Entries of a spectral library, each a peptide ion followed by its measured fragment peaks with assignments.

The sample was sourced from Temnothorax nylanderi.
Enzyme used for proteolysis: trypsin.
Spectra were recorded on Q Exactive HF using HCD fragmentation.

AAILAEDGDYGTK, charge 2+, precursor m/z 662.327
- [143.082:18] [b2]
- [144.047:4]
- [147.114:8] [y1]
- [153.004:21]
- [153.022:3]
- [157.134:15] [int(AI-CO)]
- [160.043:23]
- [173.093:4] [int(AE-CO)]
- [173.129:4]
- [176.021:9]
- [178.054:96]
- [180.050:9]
- [185.129:14] [int(AI)]
- [199.181:15] [int(IL-CO)]
- [201.089:3] [int(AE)]
- [201.125:4]
- [210.026:41]
- [211.144:19]
- [212.021:4]
- [220.927:7]
- [223.187:4]
- [227.176:9] [int(IL)]
- [228.173:4] [a3]
- [228.271:16]
- [248.160:9] [y2]
- [256.166:81] [b3]
- [260.041:7]
- [262.938:5]
- [265.962:5]
- [282.984:10]
- [298.213:8] [int(AIL)]
- [299.209:6]
- [305.183:21] [y3]
- [314.168:5]
- [327.204:13]
- [337.020:4]
- [341.256:4] [a4]
- [349.944:12]
- [364.956:4]
- [369.251:8] [b4]
- [380.929:6]
- [409.374:4]
- [440.949:10]
- [468.247:39] [y4]
- [470.157:4]
- [476.394:4]
- [482.953:7]
- [484.967:8]
- [527.995:16]
- [548.792:4]
- [583.275:4] [y5]
- [601.241:4]
- [640.296:29] [y6]
- [738.264:4]
- [743.196:4]
- [755.324:29] [y7]
- [862.511:6]
- [866.353:10] [y8-H2O]
- [884.365:49] [y8]
- [937.396:5] [y9-H2O]
- [955.404:100] [y9]
- [1068.479:50] [y10]
- [1181.579:5] [y11]
Confidence: very strong, 99%

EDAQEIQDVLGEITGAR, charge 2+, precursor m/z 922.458
- [173.093:9]
- [175.119:28] [y1]
- [178.054:27]
- [178.459:8]
- [185.164:13]
- [200.103:17] [int(AQ)]
- [210.026:14]
- [217.084:9] [a2]
- [228.265:57]
- [241.083:11]
- [245.077:11] [b2]
- [251.044:8]
- [258.109:21] [int(QE)]
- [260.197:14]
- [298.105:11] [b3-H2O]
- [303.176:14] [y3]
- [315.131:10] [int(DAQ)]
- [371.195:8] [int(QEI)]
- [373.186:9]
- [404.224:14] [y4]
- [408.743:9]
- [426.160:11] [b4-H2O]
- [444.178:20] [b4]
- [517.313:23] [y5]
- [555.204:25] [b5-H2O]
- [556.197:11] [b5-NH3]
- [573.215:30] [b5]
- [580.850:10]
- [686.305:15] [b6]
- [703.375:77] [y7]
- [816.462:62] [y8]
- [915.519:26] [y9]
- [916.547:14]
- [1030.555:62] [y10]
- [1141.582:20] [y11-NH3]
- [1158.615:100] [y11]
- [1159.603:43]
- [1169.604:10]
- [1207.633:11]
- [1208.618:19]
- [1209.642:11]
- [1271.712:46] [y12]
- [1400.741:26] [y13]
Confidence: very strong, 99%

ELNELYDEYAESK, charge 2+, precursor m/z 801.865
- [157.062:2]
- [157.134:18]
- [157.147:2]
- [160.043:10]
- [169.032:2]
- [171.049:1]
- [173.093:2]
- [175.072:3]
- [175.120:5]
- [176.020:6]
- [178.037:1]
- [178.053:100]
- [185.129:8]
- [192.015:2]
- [194.030:2]
- [197.129:7]
- [201.126:2]
- [203.067:2]
- [210.026:45]
- [212.042:2]
- [215.139:11] [a2]
- [216.098:3]
- [225.124:2] [b2-H2O]
- [226.083:3]
- [228.256:10]
- [229.119:2]
- [234.146:5] [y2]
- [235.106:1]
- [243.135:4] [b2]
- [244.065:2]
- [244.094:9]
- [245.077:2]
- [260.041:7]
- [262.057:2]
- [278.054:6]
- [294.030:1]
- [294.709:1]
- [296.047:1]
- [300.157:2]
- [312.041:5]
- [339.166:9] [b3-H2O]
- [340.161:1]
- [345.178:3] [y3-H2O]
- [357.176:7] [b3]
- [362.056:2]
- [363.186:2] [y3]
- [380.064:2]
- [408.142:3] [int(YDE)]
- [421.726:1]
- [426.201:1]
- [434.226:5] [y4]
- [451.181:3] [int(YAES)]
- [468.212:4] [b4-H2O]
- [469.203:2]
- [479.178:1] [int(DEYA)]
- [486.220:4] [b4]
- [518.267:2]
- [530.225:4]
- [554.286:2]
- [573.081:2]
- [574.827:1]
- [597.291:3] [y5]
- [631.272:2]
- [687.380:2]
- [726.339:4] [y6]
- [751.191:4]
- [784.345:2]
- [841.360:8] [y7]
- [898.256:7]
- [915.495:3]
- [986.415:2] [y8-H2O]
- [1004.417:16] [y8]
- [1013.280:6]
- [1078.566:4]
- [1117.507:6] [y9]
- [1128.316:3]
- [1215.321:6]
- [1216.355:3]
- [1246.537:2] [y10]
- [1302.392:5]
- [1361.593:2]
- [1417.402:8]
Confidence: very strong, 99%